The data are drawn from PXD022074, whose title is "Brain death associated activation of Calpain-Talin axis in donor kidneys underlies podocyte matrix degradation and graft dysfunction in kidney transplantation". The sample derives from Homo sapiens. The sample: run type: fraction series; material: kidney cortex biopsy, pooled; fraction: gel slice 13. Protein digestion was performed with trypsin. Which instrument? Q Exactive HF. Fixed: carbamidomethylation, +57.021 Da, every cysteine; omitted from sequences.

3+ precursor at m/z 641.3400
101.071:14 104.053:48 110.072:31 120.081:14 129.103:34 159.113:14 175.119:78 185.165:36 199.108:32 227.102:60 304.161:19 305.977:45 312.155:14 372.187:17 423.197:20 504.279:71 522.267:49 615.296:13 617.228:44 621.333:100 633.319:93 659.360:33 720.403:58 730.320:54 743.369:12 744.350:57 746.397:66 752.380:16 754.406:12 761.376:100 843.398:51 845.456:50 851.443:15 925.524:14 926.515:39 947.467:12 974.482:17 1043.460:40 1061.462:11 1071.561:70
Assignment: GHEVVVVMPEVSWQLGR 0.99
Modified residues: none; Error: +5.3 ppm; Backbone bonds with an ion: 9 of 16; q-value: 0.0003; Observed mass: 1920.998 Da; Stretches of unproven order: G1-V4, P9-E10, W13-G16
Annotation:
* 621.333 = b6
* 175.119 = y1
* 1071.561 = y9
* 746.397 = y6
* 720.403 = b7
* 845.456 = y7
* 522.267 = b5
* 104.053 = imm(M)
* 659.360 = y5
* 110.072 = imm(H)
* 423.197 = b4
* 851.443 = b8
* 101.071 = imm(Q)